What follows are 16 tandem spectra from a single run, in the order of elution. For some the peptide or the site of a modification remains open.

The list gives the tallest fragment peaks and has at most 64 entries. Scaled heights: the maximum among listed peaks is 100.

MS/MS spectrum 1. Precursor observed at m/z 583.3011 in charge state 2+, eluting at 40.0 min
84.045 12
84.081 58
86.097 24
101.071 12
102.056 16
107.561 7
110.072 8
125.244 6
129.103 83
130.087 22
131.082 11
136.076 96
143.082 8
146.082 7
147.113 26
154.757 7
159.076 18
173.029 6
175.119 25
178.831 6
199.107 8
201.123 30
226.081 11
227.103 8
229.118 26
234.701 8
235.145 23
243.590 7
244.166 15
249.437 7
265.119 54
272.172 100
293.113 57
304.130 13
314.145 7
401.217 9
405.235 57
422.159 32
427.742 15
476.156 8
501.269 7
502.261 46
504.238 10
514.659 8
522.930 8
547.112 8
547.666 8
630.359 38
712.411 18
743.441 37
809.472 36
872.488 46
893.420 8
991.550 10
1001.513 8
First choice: YEELKTEPR picked at isotope +1
Estimated probability: 0.99
Measured neutral mass: 1164.588 Da (M+1 peak)
Annotated peaks:
ion	m/z
y1	175.119
y2	272.172
y3	401.217
y4	502.261
y5	630.359
y6	743.441
y7	872.488
y8	1001.513
y8²⁺	501.269
b2	293.113
b3	422.159
b7	893.420
y7-H2O²⁺	427.742
a2	265.119
int(EP-CO)	199.107
int(EP)	227.103
immonium E-H2O	84.045
immonium K-NH3	84.081
immonium L/I	86.097
immonium E	102.056
immonium Y	136.076

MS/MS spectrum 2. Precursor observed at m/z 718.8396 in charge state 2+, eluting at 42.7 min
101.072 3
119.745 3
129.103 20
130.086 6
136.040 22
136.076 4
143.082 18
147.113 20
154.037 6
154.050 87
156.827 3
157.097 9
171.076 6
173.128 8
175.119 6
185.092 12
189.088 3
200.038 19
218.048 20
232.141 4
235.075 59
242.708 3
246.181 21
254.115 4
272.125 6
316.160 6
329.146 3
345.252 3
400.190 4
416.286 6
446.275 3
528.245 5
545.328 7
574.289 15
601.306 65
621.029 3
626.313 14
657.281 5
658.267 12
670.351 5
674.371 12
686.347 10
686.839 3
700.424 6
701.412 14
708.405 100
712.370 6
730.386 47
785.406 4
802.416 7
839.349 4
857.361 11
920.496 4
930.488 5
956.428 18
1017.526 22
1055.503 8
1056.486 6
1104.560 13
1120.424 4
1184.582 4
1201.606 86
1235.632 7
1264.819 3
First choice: SM(+15.99)PSSQQEEAVVK picked at isotope +1
Estimated probability: 0.99
Measured neutral mass: 1435.665 Da (M+1 peak)
Annotated peaks:
ion	m/z
y1	147.113
y2	246.181
y3	345.252
y4	416.286
y5	545.328
y6	674.371
y8	930.488
y9	1017.526
y10	1104.560
y11	1201.606
y11²⁺	601.306
b2	235.075
y1-H2O	129.103
y1-NH3	130.086
y7-NH3	785.406
y11-NH3	1184.582
b2-CH4SO	171.076
int(PSS-H2O)	254.115
int(PSS)	272.125
int(PSSQQ)	528.245
int(PSSQQE)	657.281
immonium Q	101.072

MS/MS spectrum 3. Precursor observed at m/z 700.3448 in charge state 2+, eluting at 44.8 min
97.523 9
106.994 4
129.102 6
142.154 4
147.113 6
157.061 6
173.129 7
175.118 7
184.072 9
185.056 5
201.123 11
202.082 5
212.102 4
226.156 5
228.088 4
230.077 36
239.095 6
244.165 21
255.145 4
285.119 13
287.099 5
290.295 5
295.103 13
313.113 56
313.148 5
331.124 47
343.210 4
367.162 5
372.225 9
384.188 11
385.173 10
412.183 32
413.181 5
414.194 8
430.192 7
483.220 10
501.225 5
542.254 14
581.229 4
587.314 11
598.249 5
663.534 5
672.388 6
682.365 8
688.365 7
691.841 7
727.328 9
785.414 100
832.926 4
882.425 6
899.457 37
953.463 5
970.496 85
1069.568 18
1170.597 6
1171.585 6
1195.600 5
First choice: N(+0.98)NTVANPTSQQPK
Estimated probability: 0.75
Alternative assignments: NN(+0.98)TVANPTSQQPK (prob. 0.25)
The fragments leave the site open.
Measured neutral mass: 1398.675 Da
Annotated peaks, taking the likeliest candidate:
ion	m/z
y1	147.113
y2	244.165
y3	372.225
y5	587.314
y6	688.365
y7	785.414
y8	899.457
y9	970.496
y10	1069.568
y11	1170.597
b2	230.077
b3	331.124
b4	430.192
b5	501.225
y1-H2O	129.102
y2-H2O	226.156
y8-NH3	882.425
y9-NH3	953.463
b3-H2O	313.113
b4-H2O	412.183
b5-H2O	483.220
b6-NH3	598.249
a2	202.082
int(TV-CO)	173.129
int(TV)	201.123
int(NP)	212.102
int(NPT)	313.148
int(ANPT)	384.188
int(PTSQQ)	542.254

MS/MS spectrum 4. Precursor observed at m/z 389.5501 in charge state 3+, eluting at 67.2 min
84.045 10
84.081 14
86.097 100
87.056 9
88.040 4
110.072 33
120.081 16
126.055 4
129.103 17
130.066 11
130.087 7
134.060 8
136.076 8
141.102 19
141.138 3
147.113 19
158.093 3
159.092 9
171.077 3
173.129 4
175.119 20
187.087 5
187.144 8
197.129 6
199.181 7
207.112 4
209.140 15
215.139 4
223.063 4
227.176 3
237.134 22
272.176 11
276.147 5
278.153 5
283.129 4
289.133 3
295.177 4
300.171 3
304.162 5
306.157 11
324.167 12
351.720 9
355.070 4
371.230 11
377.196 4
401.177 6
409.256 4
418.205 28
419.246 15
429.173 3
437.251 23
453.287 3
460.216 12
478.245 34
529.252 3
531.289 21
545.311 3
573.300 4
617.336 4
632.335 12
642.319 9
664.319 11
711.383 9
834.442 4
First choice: HVSLPTLNER picked at isotope +1
Estimated probability: 0.99
Organism: Arabidopsis thaliana
Measured neutral mass: 1165.628 Da (M+1 peak)
Annotated peaks:
ion	m/z
y1	175.119
y2	304.162
y3	418.205
y4	531.289
y5	632.335
b2	237.134
b3	324.167
b4	437.251
y1-NH3	158.093
y3-NH3	401.177
y6-H2O	711.383
b3-H2O	306.157
b6-H2O	617.336
a2	209.140
a4	409.256
int(TL-CO)	187.144
int(TL-H2O)	197.129
int(TL)	215.139
immonium E-H2O	84.045
immonium L/I	86.097
immonium N	87.056
immonium H	110.072

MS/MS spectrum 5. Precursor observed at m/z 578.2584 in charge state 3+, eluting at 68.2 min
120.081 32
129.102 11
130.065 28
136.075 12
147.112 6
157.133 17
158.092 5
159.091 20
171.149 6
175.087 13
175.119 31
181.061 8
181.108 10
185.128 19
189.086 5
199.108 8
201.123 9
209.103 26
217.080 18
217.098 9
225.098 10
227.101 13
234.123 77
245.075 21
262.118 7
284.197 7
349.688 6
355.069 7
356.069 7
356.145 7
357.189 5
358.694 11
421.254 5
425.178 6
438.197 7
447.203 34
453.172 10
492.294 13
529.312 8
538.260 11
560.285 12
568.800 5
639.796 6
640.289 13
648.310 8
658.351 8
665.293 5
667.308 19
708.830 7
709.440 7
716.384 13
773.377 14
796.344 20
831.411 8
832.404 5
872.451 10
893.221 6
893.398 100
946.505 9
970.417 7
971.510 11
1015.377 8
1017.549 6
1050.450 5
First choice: DEAHSSSWDHSAFVR picked at isotope +2
Estimated probability: 0.99
Measured neutral mass: 1731.753 Da (M+2 peak)
Annotated peaks:
ion	m/z
y1	175.119
y3	421.254
y4	492.294
y6	716.384
y6²⁺	358.694
y7	831.411
y11²⁺	639.796
b2	245.075
b4	453.172
b9	1015.377
y1-NH3	158.092
y6-H2O²⁺	349.688
a2	217.080
a4	425.178
immonium F	120.081
immonium W	159.091

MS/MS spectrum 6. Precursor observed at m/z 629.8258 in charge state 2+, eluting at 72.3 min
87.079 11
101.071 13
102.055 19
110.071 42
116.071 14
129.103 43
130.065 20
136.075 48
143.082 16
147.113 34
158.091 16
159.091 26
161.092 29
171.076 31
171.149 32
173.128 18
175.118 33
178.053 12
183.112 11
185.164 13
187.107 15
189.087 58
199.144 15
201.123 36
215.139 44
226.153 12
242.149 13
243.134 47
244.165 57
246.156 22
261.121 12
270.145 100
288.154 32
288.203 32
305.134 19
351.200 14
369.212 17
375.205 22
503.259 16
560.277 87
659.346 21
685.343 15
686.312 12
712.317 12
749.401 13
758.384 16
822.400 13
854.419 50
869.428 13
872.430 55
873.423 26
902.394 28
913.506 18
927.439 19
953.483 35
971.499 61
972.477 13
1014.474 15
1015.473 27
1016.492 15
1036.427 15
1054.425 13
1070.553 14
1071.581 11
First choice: STVVNTHLM(+31.99)PK
Estimated probability: 0.55
Alternative assignments: anything else (prob. 0.45)
Measured neutral mass: 1257.637 Da
Annotated peaks:
ion	m/z
y1	147.113
y2	244.165
y6	758.384
y7	872.430
y8	971.499
y9	1070.553
b2	189.087
b3	288.154
b9	1015.473
y1-H2O	129.103
y2-H2O	226.153
y4-NH3	503.259
y7-H2O	854.419
y8-H2O	953.483
b2-H2O	171.076
b3-H2O	270.145
b4-H2O	369.212
a2	161.092
int(VV-CO)	171.149
int(TV-CO)	173.128
int(TV-H2O)	183.112
int(VV)	199.144
int(TV)	201.123
immonium H	110.071

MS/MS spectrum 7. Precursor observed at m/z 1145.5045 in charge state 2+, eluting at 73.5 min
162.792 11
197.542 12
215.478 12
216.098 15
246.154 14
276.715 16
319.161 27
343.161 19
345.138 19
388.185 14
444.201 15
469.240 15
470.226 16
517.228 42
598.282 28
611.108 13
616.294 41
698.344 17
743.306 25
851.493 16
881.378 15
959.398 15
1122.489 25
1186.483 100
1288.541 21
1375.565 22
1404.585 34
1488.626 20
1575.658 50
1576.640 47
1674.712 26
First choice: ATTNEVVSNSTPMTNGGYM(+15.99)N(+0.98)GK
Estimated probability: 0.85
Alternative assignments: anything else (prob. 0.15)
Error: +2.4 ppm
Measured neutral mass: 2288.994 Da
Annotated peaks:
ion	m/z
y3	319.161
y7	743.306
y11	1186.483
y14	1488.626
y15	1575.658
y16	1674.712
b4	388.185
b5	517.228
b6	616.294
y11-CH4SO	1122.489
b6-H2O	598.282
b7-NH3	698.344
int(TN)	216.098
int(NEV)	343.161

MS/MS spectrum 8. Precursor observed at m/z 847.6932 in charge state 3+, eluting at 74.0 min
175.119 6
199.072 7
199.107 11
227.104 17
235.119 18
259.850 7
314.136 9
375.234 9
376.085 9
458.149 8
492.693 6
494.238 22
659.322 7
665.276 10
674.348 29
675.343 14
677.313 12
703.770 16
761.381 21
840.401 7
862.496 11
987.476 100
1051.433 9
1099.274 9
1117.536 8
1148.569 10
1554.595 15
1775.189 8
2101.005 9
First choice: HPQWQSDDGGDNSEPESPSDSLR picked at isotope +1
Estimated probability: 0.90
Organism: Arabidopsis thaliana
Measured neutral mass: 2540.058 Da (M+1 peak)
Annotated peaks:
ion	m/z
y1	175.119
y3	375.234
y6	674.348
y7	761.381
y9	987.476
y9²⁺	494.238
b2	235.119
b5	677.313
b9	1051.433
b13-H2O²⁺	703.770
int(EP-CO)	199.107
int(EP)	227.104
int(SEP)	314.136

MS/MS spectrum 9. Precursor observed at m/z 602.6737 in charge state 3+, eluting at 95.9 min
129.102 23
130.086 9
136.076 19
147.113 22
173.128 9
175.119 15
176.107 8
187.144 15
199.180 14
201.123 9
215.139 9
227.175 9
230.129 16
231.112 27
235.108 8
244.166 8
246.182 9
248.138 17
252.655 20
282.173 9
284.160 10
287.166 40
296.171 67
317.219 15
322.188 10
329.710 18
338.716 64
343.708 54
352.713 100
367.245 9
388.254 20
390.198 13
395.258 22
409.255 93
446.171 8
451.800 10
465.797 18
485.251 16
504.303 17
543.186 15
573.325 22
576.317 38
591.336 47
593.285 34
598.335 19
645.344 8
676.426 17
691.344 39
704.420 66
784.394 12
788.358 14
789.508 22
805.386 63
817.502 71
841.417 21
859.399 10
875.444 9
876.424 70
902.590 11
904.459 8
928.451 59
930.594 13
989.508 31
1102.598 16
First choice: RPIHSILIANN(+0.98)GMAAVK
Estimated probability: 0.99
Error: +0.6 ppm
Measured neutral mass: 1804.999 Da
Annotated peaks:
ion	m/z
y1	147.113
y2	246.182
y3	317.219
y4	388.254
y6	576.317
y7	691.344
y8	805.386
y9	876.424
y10	989.508
y11	1102.598
b3	367.245
b4	504.303
b4²⁺	252.655
b5	591.336
b5²⁺	296.171
b6	704.420
b6²⁺	352.713
b7	817.502
b7²⁺	409.255
b8	930.594
b8²⁺	465.797
y1-H2O	129.102
y1-NH3	130.086
y8-NH3	788.358
y9-NH3	859.399
b3-H2O²⁺	175.119
b5-H2O	573.325
b5-H2O²⁺	287.166
b6-H2O²⁺	343.708
a6	676.426
a7	789.508
a8	902.590
int(SI-CO)	173.128
int(IL-CO)	199.180
int(SI)	201.123
int(IL)	227.175

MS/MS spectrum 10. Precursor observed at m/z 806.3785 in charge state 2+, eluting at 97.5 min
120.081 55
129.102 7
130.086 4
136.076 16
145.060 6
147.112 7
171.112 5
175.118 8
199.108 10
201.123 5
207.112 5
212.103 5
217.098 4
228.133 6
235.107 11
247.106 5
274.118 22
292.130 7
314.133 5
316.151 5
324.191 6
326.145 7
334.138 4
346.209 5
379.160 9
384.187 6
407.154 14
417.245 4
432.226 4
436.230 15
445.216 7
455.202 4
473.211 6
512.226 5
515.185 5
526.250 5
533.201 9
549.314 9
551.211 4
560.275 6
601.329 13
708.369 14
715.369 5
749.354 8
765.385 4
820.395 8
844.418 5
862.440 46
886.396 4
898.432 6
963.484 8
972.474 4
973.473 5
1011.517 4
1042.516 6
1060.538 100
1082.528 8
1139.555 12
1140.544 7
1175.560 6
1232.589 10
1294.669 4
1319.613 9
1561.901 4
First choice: GSFSGDPTPSEIGFGR picked at isotope +1
Estimated probability: 0.99
Measured neutral mass: 1610.742 Da (M+1 peak)
Annotated peaks:
ion	m/z
y1	175.118
y4	436.230
y5	549.314
y7	765.385
y8	862.440
y9	963.484
y10	1060.538
y11	1175.560
y12	1232.589
y13	1319.613
b2	145.060
b3	292.130
b4	379.160
b6	551.211
y8-H2O	844.418
y10-H2O	1042.516
b3-H2O	274.118
b6-H2O	533.201
int(IG)	171.112
int(PT)	199.108
int(SF-CO)	207.112
int(SF-H2O)	217.098
int(SF)	235.107
int(DPT)	314.133
int(FSGD)	407.154
immonium F	120.081

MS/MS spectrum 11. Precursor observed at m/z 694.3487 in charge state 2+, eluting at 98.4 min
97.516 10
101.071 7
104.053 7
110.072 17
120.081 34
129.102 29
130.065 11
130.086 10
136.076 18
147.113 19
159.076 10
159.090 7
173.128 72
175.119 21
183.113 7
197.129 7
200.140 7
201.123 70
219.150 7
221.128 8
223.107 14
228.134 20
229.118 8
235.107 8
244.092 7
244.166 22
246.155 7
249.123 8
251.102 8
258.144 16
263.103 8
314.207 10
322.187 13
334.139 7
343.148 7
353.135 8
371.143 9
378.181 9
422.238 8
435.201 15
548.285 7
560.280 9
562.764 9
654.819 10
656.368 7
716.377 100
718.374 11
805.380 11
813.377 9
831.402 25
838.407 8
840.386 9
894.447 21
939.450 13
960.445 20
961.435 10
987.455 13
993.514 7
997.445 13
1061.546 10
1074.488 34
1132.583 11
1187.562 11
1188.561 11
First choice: SLLNEDPAIMER
Estimated probability: 0.99
Error: +1.1 ppm
Measured neutral mass: 1386.683 Da
Annotated peaks:
ion	m/z
y1	175.119
y3	435.201
y4	548.285
y6	716.377
y7	831.402
y8	960.445
y9	1074.488
y10	1187.562
b2	201.123
b3	314.207
b2-H2O	183.113
a2	173.128
int(LN-CO)	200.140
int(LN)	228.134
int(NE)	244.092
immonium M	104.053
y10 iso1	1188.561

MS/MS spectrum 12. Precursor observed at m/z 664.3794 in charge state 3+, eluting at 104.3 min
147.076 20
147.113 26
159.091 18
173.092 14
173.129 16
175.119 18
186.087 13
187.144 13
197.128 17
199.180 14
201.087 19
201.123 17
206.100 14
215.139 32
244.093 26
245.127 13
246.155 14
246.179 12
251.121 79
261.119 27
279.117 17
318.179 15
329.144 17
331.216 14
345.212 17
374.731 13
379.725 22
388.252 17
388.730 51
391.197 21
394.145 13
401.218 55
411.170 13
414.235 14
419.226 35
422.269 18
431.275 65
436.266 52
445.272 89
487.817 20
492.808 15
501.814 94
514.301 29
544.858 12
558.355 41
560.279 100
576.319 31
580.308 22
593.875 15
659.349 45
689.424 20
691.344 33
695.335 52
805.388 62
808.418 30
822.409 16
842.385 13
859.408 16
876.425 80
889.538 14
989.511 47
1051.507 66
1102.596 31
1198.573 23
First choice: GKRPIHSILIANN(+0.98)GMAAVK
Estimated probability: 0.98
Error: +0.9 ppm
Measured neutral mass: 1990.116 Da
Annotated peaks:
ion	m/z
y1	147.113
y2	246.179
y4	388.252
y6	576.319
y7	691.344
y8	805.388
y9	876.425
y10	989.511
y11	1102.596
b6	689.424
b6²⁺	345.212
b7²⁺	388.730
b8	889.538
b8²⁺	445.272
b9²⁺	501.814
b10²⁺	558.355
b11²⁺	593.875
y9-NH3	859.408
b7-H2O²⁺	379.725
b8-H2O²⁺	436.266
b9-H2O²⁺	492.808
int(SI-CO)	173.129
int(AN)	186.087
int(SI)	201.123

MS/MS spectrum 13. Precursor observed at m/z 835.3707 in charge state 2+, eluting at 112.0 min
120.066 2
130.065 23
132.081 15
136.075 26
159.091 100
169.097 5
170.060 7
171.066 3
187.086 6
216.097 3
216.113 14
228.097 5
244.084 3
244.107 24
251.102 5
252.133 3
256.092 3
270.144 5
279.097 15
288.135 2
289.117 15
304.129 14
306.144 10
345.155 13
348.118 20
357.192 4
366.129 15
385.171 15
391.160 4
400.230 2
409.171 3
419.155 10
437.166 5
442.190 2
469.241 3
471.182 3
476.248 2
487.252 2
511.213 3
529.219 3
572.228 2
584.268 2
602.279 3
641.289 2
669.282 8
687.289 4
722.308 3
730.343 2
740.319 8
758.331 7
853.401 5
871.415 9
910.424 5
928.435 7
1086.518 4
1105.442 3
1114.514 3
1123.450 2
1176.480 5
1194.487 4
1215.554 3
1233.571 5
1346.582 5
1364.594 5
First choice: YDSAPATDGSGTALGWT
Estimated probability: 0.90
Error: +0.1 ppm
Organism: Streptomyces avidinii
Measured neutral mass: 1668.727 Da
Annotated peaks:
ion	m/z
y1	120.066
y2	306.144
y4	476.248
y13	1233.571
b2	279.097
b3	366.129
b4	437.166
b12	1123.450
b13	1194.487
b15	1364.594
y2-H2O	288.135
y3-H2O	345.155
y13-H2O	1215.554
b3-H2O	348.118
b4-H2O	419.155
b12-H2O	1105.442
b13-H2O	1176.480
b15-H2O	1346.582
a2	251.102
a4	409.171
int(AP)	169.097
int(GW-CO)	216.113
int(GW)	244.107
int(PAT-H2O)	252.133
int(PAT)	270.144
int(LGW)	357.192
int(PATD)	385.171
int(PATDG)	442.190
immonium Y	136.075
immonium W	159.091

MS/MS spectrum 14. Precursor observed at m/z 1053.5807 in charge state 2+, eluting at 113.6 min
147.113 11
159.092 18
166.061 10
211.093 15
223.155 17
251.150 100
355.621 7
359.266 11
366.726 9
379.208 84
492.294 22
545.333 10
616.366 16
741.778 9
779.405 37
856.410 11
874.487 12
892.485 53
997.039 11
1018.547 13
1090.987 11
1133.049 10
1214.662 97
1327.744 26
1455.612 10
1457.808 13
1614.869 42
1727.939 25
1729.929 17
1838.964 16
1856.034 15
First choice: LHQLGTELPVTSDVAGEVLK
Estimated probability: 0.99
Error: +4.8 ppm
Measured neutral mass: 2105.147 Da
Annotated peaks:
ion	m/z
y1	147.113
y3	359.266
y5	545.333
y6	616.366
y10	1018.547
y12	1214.662
y13	1327.744
y16	1614.869
y17	1727.939
y19²⁺	997.039
b2	251.150
b3	379.208
b4	492.294
b7	779.405
b8	892.485
y18-NH3	1838.964
b8-H2O	874.487
a2	223.155

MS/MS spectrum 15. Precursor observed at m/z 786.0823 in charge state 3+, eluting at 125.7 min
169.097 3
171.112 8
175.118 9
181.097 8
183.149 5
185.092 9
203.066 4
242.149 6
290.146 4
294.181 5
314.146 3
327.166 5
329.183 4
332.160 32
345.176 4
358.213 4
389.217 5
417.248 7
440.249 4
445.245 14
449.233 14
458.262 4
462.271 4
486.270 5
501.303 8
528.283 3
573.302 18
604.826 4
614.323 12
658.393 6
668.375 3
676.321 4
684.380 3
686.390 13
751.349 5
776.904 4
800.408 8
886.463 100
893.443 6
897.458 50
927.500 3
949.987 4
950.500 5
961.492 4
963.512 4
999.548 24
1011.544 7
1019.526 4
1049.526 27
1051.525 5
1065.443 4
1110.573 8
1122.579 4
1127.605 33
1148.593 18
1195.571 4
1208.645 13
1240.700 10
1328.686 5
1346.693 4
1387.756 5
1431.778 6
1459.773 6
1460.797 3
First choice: IGSSLIAQAADVPTLPWSGSHVK + a sodium ion in place of a proton (+21.982 Da) (site open)
Estimated probability: 0.40
Alternative assignments: anything else (prob. 0.60)
Measured neutral mass: 2355.225 Da
Annotated peaks:
ion	m/z
y6	614.323
y7	800.408
y8	897.458
y8²⁺	449.233
y11	1208.645
y11²⁺	604.826
y17²⁺	893.443
y18²⁺	949.987
b2	171.112
b4	345.176
b5	458.262
b11	1049.526
b12	1148.593
b14	1346.693
b15	1459.773
b4-H2O	327.166
b5-H2O	440.249
b14-H2O	1328.686
a15	1431.778

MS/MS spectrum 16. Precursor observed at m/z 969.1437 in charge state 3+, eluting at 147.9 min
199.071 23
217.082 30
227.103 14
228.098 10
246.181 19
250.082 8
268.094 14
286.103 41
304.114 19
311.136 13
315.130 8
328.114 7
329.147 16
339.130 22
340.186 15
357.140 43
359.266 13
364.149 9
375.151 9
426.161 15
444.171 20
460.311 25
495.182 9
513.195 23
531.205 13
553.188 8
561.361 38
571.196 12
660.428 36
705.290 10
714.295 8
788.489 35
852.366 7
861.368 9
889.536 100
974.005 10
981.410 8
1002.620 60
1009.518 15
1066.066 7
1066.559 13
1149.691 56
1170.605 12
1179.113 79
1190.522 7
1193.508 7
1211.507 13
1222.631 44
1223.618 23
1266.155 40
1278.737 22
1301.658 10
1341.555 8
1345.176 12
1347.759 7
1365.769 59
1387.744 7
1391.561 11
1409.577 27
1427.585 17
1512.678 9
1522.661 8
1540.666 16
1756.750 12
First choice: ESSASSPELATEESISEFLTQVTTLVK + a sodium ion in place of a proton (+21.982 Da) (site open)
Estimated probability: 0.90
Measured neutral mass: 2904.409 Da
Annotated peaks:
ion	m/z
y2	246.181
y3	359.266
y4	460.311
y5	561.361
y6	660.428
y7	788.489
y8	889.536
y9	1002.620
y10	1149.691
y11	1278.737
y12	1365.769
y17²⁺	974.005
y18²⁺	1009.518
y19²⁺	1066.066
y21²⁺	1179.113
y22²⁺	1222.631
y23²⁺	1266.155
y24²⁺	1301.658
y25²⁺	1345.176
b2	217.082
b3	304.114
b4	375.151
b12	1211.507
b14	1427.585
b15	1540.666
b17	1756.750
y12-H2O	1347.759
y21-NH3²⁺	1170.605
b2-H2O	199.071
b3-H2O	286.103
b4-H2O	357.140
b5-H2O	444.171
b6-H2O	531.205
b12-H2O	1193.508
b14-H2O	1409.577
b15-H2O	1522.661
a15	1512.678
int(PE)	227.103
int(PEL)	340.186
int(SEF)	364.149
y19²⁺ iso1	1066.559

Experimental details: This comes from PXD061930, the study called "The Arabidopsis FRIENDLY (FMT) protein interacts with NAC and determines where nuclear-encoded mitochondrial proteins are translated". The sample under study is from Arabidopsis thaliana. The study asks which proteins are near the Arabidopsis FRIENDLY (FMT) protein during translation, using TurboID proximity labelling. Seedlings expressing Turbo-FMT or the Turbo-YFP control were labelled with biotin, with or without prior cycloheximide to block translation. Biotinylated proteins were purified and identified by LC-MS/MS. Sample conditions: material: seedlings; time: 8 days growth, 6 h biotin labelling; medium: liquid medium; extract: streptavidin-purified biotinylated proteins, on-bead trypsin digest. Peptides were generated by digestion with trypsin. Measured on Q Exactive Plus.